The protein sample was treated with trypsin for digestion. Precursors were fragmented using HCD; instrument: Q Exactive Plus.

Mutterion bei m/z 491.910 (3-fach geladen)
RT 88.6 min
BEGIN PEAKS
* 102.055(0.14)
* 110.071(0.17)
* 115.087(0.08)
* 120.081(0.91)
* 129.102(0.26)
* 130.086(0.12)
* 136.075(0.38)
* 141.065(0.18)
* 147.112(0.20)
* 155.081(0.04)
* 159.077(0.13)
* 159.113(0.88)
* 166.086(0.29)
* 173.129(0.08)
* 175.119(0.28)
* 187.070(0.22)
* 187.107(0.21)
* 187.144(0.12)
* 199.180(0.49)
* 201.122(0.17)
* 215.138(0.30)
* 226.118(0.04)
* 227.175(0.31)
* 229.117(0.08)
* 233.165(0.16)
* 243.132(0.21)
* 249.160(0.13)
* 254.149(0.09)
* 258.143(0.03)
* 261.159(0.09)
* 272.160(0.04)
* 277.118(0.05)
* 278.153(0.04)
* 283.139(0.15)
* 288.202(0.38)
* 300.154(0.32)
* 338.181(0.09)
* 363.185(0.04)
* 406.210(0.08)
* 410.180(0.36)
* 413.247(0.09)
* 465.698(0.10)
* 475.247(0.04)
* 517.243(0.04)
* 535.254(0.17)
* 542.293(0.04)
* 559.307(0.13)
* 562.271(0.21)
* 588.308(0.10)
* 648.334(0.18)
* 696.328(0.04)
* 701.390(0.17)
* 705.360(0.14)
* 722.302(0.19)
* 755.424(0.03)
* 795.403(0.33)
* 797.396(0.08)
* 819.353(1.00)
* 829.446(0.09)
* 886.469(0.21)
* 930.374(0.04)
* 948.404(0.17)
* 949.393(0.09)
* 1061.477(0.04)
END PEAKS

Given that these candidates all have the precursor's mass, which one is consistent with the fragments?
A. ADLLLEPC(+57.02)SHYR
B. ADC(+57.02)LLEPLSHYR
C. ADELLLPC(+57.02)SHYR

Candidate A, ADLLLEPC(+57.02)SHYR. Compare the matched b and y ions: 10 for A, 5 for B and 8 for C.

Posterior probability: 0.99
Peak identities:
imm. E	102.055
imm. H	110.071
imm. Y	136.075
a2	159.077
y1	175.119
b2	187.070
a3	272.160
b3	300.154
y2	338.181
y6++	410.180
y7-H2O++	465.698
y4	562.271
y5	722.302
y6	819.353
y7	948.404
y8	1061.477